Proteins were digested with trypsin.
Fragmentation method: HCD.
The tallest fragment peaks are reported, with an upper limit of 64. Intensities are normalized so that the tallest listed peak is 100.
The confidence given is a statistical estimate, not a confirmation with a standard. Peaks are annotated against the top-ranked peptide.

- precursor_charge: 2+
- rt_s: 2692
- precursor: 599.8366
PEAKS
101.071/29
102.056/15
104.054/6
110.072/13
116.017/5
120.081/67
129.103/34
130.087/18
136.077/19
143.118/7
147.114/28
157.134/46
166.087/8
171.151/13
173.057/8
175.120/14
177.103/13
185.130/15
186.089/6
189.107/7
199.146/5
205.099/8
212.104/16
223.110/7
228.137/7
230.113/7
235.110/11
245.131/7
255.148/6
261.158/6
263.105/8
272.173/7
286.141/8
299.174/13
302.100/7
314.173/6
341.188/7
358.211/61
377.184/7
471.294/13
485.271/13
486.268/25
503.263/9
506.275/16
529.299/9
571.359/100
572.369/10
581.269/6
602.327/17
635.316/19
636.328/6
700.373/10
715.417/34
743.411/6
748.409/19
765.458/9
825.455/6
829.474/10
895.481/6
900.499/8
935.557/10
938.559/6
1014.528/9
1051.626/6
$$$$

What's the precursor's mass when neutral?
Take the m/z, subtract 1.00728, multiply what remains by 2, and you get 1197.659 Da.

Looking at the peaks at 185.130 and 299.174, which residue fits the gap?
The step is 114.044; asparagine (N) has residue mass 114.043 and matches it.

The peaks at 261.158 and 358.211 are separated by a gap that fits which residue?
The spacing comes out at 97.053. That corresponds to proline (P), residue mass 97.053.

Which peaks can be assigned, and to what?
- 147.11: y1 +K
- 261.16: y2 +N
- 358.21: y3 +P
- 471.29: y4 +L
- 715.42: y6 +PF
- 900.50: y8 +AN
- 185.13: b2 +AI
- 299.17: b3 +N
- 129.10: y1-H2O
- 130.09: y1-NH3
- 341.19: y3-NH3
- 157.13: a2
- 120.08: imm(F)

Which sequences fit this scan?
AINANPFLPNK [99%]
Likely co-fragmented peptide: GDEFLEAYPR, 2+, precursor 598.79. Ions: b2 173.06, y1 175.12, y2 272.17, b3 302.10, y4 506.28, y5 635.32, y6 748.41